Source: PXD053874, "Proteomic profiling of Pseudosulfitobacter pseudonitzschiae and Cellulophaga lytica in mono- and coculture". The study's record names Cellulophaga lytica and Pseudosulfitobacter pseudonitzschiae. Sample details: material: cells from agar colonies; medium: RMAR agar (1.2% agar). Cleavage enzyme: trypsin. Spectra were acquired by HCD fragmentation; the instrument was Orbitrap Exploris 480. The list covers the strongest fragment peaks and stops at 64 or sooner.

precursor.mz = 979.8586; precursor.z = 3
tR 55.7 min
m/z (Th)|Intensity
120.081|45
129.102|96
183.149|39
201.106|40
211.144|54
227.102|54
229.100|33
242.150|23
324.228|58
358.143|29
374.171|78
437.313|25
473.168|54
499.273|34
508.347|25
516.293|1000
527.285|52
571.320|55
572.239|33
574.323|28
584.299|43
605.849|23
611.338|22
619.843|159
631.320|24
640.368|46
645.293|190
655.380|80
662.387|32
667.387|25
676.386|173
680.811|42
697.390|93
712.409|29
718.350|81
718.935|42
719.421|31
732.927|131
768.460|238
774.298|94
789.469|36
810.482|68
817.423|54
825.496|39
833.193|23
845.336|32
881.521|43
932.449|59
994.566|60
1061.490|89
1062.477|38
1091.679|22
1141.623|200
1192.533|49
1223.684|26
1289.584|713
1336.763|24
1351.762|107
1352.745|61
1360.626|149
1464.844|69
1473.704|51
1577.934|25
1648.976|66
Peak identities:
| m/z | ion |
|---|---|
| 516.29 | y4 |
| 1289.58 | y11 |
| 768.46 | b7 |
| 1141.62 | b10 |
| 645.29 | y11(2+) |
| 676.39 | b12(2+) |
| 619.84 | b11(2+) |
| 1360.63 | y12 |
| 732.93 | b13(2+) |
| 1351.76 | b12 |
| 697.39 | internal PEFPLL |
| 1061.49 | y9 |
| 718.35 | y6 |
| 655.38 | b6 |
| 374.17 | internal PEF |
| 1464.84 | b13 |
| 1648.98 | b15 |
| 994.57 | b9 |
| 932.45 | y8 |
| 324.23 | internal PLL |
| 571.32 | b10(2+) |
| 817.42 | y7 |
| 227.10 | internal PE |
| 473.17 | internal PMED |
| 211.14 | internal LP |
| 1473.70 | y13 |
| 1192.53 | y10 |
| 120.08 | Imm-F |
| 680.81 | y12(2+) |
| 201.11 | internal PM-CO |
| 183.15 | internal LP-CO |
| 789.47 | b14(2+) |
| 572.24 | internal PMEDV |
| 229.10 | internal PM |
| 358.14 | internal PME |
| 1577.93 | b14 |
| 508.35 | internal PLLLA |
| 437.31 | internal PLLL |
| 631.32 | y5 |
| 242.15 | internal IQ |
Proposed sequence: KIGDIQLPEFPLLLAPMEDVSDPPFR
Match confidence: high, 99%
Elemental formula: C136H213N31O39S
Mass error: +6.2 ppm
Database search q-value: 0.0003
Protein: tRNA-dihydrouridine synthase (Celly_1293, F0RGU2)
Location: 3-28
Observed mass: 2936.554 Da
Termini: one end was not made by the enzyme